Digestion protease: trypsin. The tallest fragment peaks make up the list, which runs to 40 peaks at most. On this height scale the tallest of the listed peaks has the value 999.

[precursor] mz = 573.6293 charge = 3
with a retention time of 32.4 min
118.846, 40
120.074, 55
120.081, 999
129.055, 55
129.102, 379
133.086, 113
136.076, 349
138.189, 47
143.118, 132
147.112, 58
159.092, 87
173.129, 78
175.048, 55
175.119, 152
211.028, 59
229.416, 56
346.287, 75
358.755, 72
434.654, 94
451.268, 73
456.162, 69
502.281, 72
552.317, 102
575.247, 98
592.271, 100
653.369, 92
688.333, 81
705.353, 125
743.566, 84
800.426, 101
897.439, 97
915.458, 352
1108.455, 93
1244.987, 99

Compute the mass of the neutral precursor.
The expression (m/z − 1.00728) × 3 evaluates to 1717.866 Da.

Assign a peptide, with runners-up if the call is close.
KYDANLVDFTTYLR [99%]

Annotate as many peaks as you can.
120.081	immonium F
136.076	immonium Y
175.119	y1
451.268	y3
552.317	y4
575.247	b5-NH3
592.271	b5
653.369	y5
688.333	b6-NH3
705.353	b6
800.426	y6
897.439	y7-H2O
915.458	y7